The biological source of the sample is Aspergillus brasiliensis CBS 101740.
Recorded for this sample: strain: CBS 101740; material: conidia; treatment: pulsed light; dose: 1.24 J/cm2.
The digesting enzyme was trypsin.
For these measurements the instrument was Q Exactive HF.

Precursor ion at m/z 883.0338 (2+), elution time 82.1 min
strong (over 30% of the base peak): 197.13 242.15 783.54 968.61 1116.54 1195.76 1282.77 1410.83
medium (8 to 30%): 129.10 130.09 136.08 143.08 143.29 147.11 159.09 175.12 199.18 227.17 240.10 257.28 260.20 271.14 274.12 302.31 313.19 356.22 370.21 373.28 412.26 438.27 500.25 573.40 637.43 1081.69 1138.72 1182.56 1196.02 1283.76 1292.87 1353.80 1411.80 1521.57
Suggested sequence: AAVLGASGGIGQPLSLLLK
Certainty: confident
Competing matches: n/a
Mods: none; Elemental formula: C80H141N21O23; Calculated monoisotopic mass: 1764.0509 Da; Explained intensity: 59%; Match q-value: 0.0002; Observed mass: 1764.053 Da; Order not shown by the fragments: S7-G8, G11-Q12, P13-L14, S15-L16
Assignments: {"147.11": "y1", "260.20": "y2", "373.28": "y3", "573.40": "y5", "783.54": "y7", "968.61": "y9", "1081.69": "y10", "1138.72": "y11", "1282.77": "y13", "1353.80": "y14", "1410.83": "y15", "143.08": "b2", "242.15": "b3", "412.26": "b5", "129.10": "y1-H2O", "130.09": "y1-NH3", "199.18": "internal-LL-CO", "227.17": "internal-LL", "637.43": "internal-PLSLLL"}